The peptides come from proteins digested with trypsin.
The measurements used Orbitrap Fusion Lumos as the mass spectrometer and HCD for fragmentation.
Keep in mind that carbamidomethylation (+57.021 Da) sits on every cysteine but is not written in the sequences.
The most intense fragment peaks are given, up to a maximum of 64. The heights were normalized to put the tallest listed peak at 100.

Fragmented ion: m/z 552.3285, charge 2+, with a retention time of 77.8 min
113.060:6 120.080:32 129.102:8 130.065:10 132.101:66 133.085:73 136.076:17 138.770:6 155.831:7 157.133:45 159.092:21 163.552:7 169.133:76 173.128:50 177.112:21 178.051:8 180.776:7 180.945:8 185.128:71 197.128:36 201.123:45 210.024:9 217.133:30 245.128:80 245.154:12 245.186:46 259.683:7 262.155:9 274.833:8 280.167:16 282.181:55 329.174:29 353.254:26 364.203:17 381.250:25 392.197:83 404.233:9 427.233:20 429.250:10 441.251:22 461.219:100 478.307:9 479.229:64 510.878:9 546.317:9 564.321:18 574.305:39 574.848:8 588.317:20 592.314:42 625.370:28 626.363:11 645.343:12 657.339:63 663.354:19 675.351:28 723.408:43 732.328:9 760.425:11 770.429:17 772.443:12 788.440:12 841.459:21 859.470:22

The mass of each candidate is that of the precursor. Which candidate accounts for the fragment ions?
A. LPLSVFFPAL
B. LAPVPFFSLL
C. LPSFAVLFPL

B
Matched b and y ions: 1 for A, 10 for B and 1 for C.

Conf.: 99%
Annotation: 132.101 = y1, 245.186 = y2, 723.408 = y6, 185.128 = b2, 282.181 = b3, 381.250 = b4, 478.307 = b5, 625.370 = b6, 772.443 = b7, 859.470 = b8, 841.459 = b8-H2O, 157.133 = a2, 353.254 = a4, 392.197 = internal PFF, 441.251 = internal PVPF, 479.229 = internal PFFS, 588.317 = internal PVPFF, 592.314 = internal PFFSL, 675.351 = internal PVPFFS, 120.080 = F immonium